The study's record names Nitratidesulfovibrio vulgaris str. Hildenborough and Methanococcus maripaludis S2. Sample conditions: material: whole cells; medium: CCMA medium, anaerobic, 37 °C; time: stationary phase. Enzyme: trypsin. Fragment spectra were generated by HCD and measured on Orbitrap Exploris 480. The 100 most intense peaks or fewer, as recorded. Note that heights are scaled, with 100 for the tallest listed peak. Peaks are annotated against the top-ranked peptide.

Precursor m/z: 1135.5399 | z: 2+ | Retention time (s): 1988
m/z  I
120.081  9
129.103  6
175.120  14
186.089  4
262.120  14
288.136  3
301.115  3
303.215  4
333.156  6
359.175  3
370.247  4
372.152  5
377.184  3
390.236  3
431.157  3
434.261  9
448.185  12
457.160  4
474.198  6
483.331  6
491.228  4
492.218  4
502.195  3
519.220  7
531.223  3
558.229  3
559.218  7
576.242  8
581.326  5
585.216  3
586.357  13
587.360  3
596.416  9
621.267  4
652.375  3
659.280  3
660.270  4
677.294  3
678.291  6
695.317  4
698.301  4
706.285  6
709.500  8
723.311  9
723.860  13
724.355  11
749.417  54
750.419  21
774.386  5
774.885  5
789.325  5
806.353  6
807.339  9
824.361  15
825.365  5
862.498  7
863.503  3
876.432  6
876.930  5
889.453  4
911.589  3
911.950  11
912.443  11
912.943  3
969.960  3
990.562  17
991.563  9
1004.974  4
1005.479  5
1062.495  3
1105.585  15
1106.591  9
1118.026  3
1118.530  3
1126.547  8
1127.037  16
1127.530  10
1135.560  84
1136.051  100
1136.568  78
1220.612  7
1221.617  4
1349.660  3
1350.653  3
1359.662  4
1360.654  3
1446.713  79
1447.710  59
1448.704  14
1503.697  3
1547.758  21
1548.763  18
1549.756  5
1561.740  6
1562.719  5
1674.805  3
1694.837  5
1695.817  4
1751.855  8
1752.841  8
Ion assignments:
- y1 +R, 175.12
- y2 +K, 303.22
- y3 +M, 434.26
- y4 +F, 581.33
- y6 +PA, 749.42
- y7 +L, 862.50
- y8 +Q, 990.56
- y9 +D, 1105.59
- y10 +D, 1220.61
- y11 +E, 1349.66
- y12 +P, 1446.71
- y12++, 723.86
- y13 +T, 1547.76
- y13++, 774.39
- y14 +F, 1694.84
- y15 +G, 1751.86
- y15++, 876.43
- y16++ +A, 911.95
- y18++ +AD, 1004.97
- b2 +FN, 262.12
- b3 +A, 333.16
- b4 +D, 448.19
- b5 +A, 519.22
- b6 +G, 576.24
- b7 +F, 723.31
- b8 +T, 824.36
- b4-NH3, 431.16
- b5-NH3, 502.20
- b6-H2O, 558.23
- b6-NH3, 559.22
- b7-NH3, 706.29
- b8-H2O, 806.35
- b8-NH3, 807.34
- a5, 491.23
- a7, 695.32
- p-NH3++, 1127.04
- internal-NA, 186.09
- internal-NAD, 301.12
- internal-NADA, 372.15
- internal-AGFT, 377.18
- internal-PEDD, 457.16
- internal-PEDDQ, 585.22
- internal-PEDDQL, 698.30
- imm(F), 120.08
- y6 iso1, 750.42
- y13++ iso1, 774.89
- b8 iso1, 825.37
- y7 iso1, 863.50
- y15++ iso1, 876.93
- y16++ iso1, 912.44
- y16++ iso2, 912.94
- y8 iso1, 991.56
- y18++ iso1, 1005.48
- y9 iso1, 1106.59
- p-NH3++ iso1, 1127.53
- y10 iso1, 1221.62
- y11 iso1, 1350.65
- y12 iso1, 1447.71
- y12 iso2, 1448.70
- y13 iso1, 1548.76
- y13 iso2, 1549.76
Top candidate: FNADAGFTPEDDQLPAFMKR
Est. probability: 99%
Runners-up: none found
Mods: none; Formula: C101H148N26O32S; Monoisotopic mass: 2269.0474 Da; Backbone bonds with an ion: 17 of 19; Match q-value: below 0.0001; Protein match: Aldehyde:ferredoxin oxidoreductase, tungsten-containing (aor, Q72CV4); Protein positions: 535-554; Organism: Nitratidesulfovibrio vulgaris